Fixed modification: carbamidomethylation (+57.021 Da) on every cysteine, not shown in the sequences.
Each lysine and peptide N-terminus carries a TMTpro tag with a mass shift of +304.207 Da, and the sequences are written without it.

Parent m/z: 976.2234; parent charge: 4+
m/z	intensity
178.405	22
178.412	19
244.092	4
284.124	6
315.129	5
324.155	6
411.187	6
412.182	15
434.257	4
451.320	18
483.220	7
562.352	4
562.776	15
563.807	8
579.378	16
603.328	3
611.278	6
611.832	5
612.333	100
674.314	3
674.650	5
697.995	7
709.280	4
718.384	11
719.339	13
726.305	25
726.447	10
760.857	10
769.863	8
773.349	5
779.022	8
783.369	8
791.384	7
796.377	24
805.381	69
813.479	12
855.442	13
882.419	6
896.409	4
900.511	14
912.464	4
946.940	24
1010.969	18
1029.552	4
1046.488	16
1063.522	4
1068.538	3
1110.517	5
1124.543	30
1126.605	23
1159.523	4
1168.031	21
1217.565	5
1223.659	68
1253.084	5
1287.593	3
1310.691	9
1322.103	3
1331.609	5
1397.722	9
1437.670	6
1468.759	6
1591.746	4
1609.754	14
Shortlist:
  EFHHGPDPTDTAPGEQAQDVASSPPESSFQK | 99%
PTMs: only the fixed ones
Mass error: -1.1 ppm
Explained intensity: 87%
Backbone bonds with an ion: 25 of 30
Protein match: Endoplasmic reticulum resident protein 44 (ERP44, Q9BS26)
Organism: Homo sapiens
Observed mass: 3900.864 Da
Fragment matches: 244.092 is int. QD, 284.124 is int. PGE, 315.129 is int. GEQ, 324.155 is int. PPE, 411.187 is int. PDPT, 412.182 is int. PGEQ, 434.257 is b1, 451.320 is y1, 483.220 is int. PGEQA, 562.352 is y2-NH3, 562.776 is b7^2, 563.807 is y7^2, 579.378 is y2, 603.328 is y8-H2O^2, 611.278 is int. PGEQAQ, 612.333 is y8^2, 674.314 is b16^3, 674.650 is b16^3 M+1, 697.995 is b17^3, 718.384 is b3, 719.339 is b10^2, 726.447 is y3, 760.857 is b11-H2O^2, 769.863 is b11^2, 779.022 is b19^3, 796.377 is b12-H2O^2, 805.381 is b12^2, 813.479 is y4, 855.442 is b4, 882.419 is b14^2, 900.511 is y5, 912.464 is b5, 946.940 is b15^2, 1010.969 is b16^2, 1029.552 is y6, 1046.488 is b17^2, 1110.517 is b18^2, 1124.543 is b7, 1126.605 is y7, 1159.523 is b19-NH3^2, 1168.031 is b19^2, 1217.565 is b20^2, 1223.659 is y8, 1253.084 is b21^2, 1287.593 is b22-H2O^2, 1310.691 is y9, 1331.609 is b23-NH3^2, 1397.722 is y10, 1437.670 is b10, 1468.759 is y11, 1591.746 is b12-H2O, 1609.754 is b12

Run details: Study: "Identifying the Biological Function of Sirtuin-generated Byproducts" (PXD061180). The sample was taken from Homo sapiens. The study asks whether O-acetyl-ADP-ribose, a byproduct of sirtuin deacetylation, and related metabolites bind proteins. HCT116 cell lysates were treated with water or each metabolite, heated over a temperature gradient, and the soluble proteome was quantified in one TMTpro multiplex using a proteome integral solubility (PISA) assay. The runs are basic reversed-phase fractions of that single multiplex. Experimental condition: strain: HCT116; material: cell lysate; extract: soluble fraction after 48-58 °C heat gradient; multiplexed treatments: water control, O-acetyl-ADP-ribose, ADP-ribose, nicotinamide, NAD, AMP (1 mM each). Proteins were cut into peptides with trypsin. MS2 spectra: HCD, acquired on Orbitrap Fusion Lumos.